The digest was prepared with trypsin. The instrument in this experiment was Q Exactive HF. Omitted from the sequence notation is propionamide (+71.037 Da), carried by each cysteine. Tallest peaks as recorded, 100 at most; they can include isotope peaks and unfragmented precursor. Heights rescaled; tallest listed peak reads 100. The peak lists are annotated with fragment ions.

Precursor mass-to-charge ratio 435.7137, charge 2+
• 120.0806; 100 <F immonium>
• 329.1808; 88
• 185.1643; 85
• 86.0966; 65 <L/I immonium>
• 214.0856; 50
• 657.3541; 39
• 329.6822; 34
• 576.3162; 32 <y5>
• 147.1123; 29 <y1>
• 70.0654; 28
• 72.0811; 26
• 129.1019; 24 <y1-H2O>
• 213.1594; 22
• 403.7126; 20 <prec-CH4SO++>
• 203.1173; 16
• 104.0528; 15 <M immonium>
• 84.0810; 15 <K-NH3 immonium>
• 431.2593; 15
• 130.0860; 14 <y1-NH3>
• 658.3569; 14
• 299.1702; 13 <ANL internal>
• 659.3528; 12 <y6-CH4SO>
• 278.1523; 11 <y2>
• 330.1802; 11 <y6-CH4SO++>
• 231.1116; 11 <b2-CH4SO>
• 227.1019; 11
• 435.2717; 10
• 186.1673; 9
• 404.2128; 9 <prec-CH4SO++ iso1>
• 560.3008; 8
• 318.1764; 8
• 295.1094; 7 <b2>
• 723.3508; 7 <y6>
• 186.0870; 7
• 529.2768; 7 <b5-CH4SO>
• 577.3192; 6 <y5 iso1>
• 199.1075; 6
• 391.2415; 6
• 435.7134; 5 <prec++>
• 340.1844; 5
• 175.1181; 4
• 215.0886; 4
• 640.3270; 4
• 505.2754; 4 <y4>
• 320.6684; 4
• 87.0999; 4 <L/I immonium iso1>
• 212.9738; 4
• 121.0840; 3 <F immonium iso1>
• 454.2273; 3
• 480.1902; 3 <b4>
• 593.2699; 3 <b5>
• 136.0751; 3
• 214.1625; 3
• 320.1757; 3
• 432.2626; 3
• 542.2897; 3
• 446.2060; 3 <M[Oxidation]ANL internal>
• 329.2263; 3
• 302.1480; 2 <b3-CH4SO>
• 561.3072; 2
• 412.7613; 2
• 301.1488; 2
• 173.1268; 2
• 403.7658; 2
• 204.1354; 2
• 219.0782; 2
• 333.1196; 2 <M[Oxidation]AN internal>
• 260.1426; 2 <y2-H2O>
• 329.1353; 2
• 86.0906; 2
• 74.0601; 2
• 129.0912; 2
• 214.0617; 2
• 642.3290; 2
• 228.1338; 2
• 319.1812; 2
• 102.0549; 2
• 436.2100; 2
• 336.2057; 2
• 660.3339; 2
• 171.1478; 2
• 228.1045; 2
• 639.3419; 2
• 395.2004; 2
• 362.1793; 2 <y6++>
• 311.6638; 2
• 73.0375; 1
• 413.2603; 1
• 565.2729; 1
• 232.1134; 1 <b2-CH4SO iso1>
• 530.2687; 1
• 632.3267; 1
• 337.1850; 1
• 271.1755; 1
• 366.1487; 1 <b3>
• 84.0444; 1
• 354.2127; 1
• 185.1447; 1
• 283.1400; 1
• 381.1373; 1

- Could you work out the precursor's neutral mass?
  Subtract 1.00728 from the m/z and multiply the result by 2: 869.413 Da.

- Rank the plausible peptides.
  FM[Oxidation]ANLMK
Certainty: 99%
Likely interfering peptide: VIPELNGK (2+, m/z 435.26): 204.1354 [y2] | 213.1594 [b2] | 318.1764 [y3] | 431.2593 [y4] | 560.3008 [y5] | 657.3541 [y6]